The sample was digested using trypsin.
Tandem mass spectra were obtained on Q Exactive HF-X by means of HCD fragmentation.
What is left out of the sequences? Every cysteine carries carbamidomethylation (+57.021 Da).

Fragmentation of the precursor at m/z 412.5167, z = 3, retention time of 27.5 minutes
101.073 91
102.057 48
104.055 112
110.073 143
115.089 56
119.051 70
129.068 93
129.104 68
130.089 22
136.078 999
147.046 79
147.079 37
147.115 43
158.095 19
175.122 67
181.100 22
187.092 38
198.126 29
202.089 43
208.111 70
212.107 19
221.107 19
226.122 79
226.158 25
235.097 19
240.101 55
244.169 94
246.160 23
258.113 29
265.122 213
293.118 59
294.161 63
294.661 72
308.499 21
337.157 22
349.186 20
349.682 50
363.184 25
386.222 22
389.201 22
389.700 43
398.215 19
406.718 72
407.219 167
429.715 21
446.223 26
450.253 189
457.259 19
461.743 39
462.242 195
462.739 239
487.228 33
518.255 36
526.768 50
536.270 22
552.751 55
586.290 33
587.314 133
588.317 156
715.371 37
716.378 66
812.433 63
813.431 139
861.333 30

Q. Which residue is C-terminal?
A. Lysine, symbol K.

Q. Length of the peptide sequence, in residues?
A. 10 residues long.

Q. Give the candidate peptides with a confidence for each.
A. MMDNHEYAPK - confident, 99%

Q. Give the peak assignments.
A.
  102.057 imm(E)
  104.055 imm(M)
  110.073 imm(H)
  129.104 y1-H2O
  130.089 y1-NH3
  136.078 imm(Y)
  147.115 y1
  226.158 y2-H2O
  235.097 a2
  244.169 y2
  429.715 y7++
  487.228 y8++
  552.751 y9++
Likely interfering peptide: YEQPQHGFAR [z=3] - y1 175.122, y2 246.160, b2 293.118, y4 450.253, y5 587.314, y6 715.371, y7 812.433